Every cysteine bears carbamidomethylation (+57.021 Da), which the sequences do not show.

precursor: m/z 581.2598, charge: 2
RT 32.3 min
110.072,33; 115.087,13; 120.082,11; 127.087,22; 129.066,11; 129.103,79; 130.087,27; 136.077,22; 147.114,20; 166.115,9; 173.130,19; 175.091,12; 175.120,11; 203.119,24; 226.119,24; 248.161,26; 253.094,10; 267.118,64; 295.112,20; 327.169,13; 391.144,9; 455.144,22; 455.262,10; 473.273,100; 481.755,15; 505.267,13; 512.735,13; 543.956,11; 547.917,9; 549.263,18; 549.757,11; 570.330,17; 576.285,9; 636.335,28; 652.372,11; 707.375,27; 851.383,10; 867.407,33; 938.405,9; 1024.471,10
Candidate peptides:
#1 M[Oxidation]FCAYPQTK, almost certain
Modifications: oxidation on M1
Explained intensity: 65%
Bonds covered: 6 of 8
Observed mass: 1160.505 Da
Peaks accounted for: 147.114 = y1, 248.161 = y2, 473.273 = y4, 636.335 = y5, 707.375 = y6, 867.407 = y7, 295.112 = b2, 455.144 = b3, 129.103 = y1-H2O, 130.087 = y1-NH3, 455.262 = y4-H2O, 391.144 = b3-CH4SO, 267.118 = a2, 549.263 = precursor-CH4SO(2+), 226.119 = internal-PQ, 327.169 = internal-PQT, 120.082 = imm F, 136.077 = imm Y

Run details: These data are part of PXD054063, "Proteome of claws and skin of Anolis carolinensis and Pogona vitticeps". The study's record names Anolis carolinensis and Pogona vitticeps. Tissue lysed in urea/thiourea/CHAPSO/DTT at 70 °C, homogenized, reduced, alkylated, SP3 bead cleanup, trypsin/LysC digestion, SPE; nano-LC Ultimate 3000 with Orbitrap Exploris 480 and FAIMS. The sample: material: back skin. Digestion was done with trypsin. The measurements used Orbitrap Exploris 480 as the mass spectrometer and HCD for fragmentation.